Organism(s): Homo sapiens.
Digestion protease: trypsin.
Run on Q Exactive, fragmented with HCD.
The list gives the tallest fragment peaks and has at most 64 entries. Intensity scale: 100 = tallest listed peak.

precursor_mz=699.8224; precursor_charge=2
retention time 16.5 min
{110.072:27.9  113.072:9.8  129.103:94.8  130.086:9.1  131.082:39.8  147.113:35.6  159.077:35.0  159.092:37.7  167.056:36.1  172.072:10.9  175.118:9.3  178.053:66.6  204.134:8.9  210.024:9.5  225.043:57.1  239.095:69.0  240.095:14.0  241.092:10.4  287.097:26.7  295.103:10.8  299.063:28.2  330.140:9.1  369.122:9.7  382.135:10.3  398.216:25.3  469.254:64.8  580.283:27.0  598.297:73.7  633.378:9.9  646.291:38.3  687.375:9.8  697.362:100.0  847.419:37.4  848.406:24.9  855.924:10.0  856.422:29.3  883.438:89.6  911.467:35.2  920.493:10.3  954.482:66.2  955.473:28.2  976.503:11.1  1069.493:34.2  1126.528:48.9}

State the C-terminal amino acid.
Residue: lysine (K).

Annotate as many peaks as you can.
147.113 -> y1; 204.134 -> y2; 398.216 -> y3; 469.254 -> y4; 598.297 -> y5; 697.362 -> y6; 883.438 -> y7; 954.482 -> y8; 1069.493 -> y9; 1126.528 -> y10; 159.077 -> b2; 330.140 -> b4; 129.103 -> y1-H2O; 130.086 -> y1-NH3; 580.283 -> y5-H2O; 131.082 -> a2; 172.072 -> NG internal; 287.097 -> NGD internal; 110.072 -> H immonium; 159.092 -> W immonium

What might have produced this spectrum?
ASNGDAWVEAH[+57.0215]GK
Certainty: probable, 90%

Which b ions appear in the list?
b2 and b4.

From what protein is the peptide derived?
Stress-70 protein, mitochondrial (HSPA9, P38646), residues 147 to 159.

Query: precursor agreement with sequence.
Theoretical m/z 699.8235; mass error -1.5 ppm.

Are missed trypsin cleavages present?
Zero.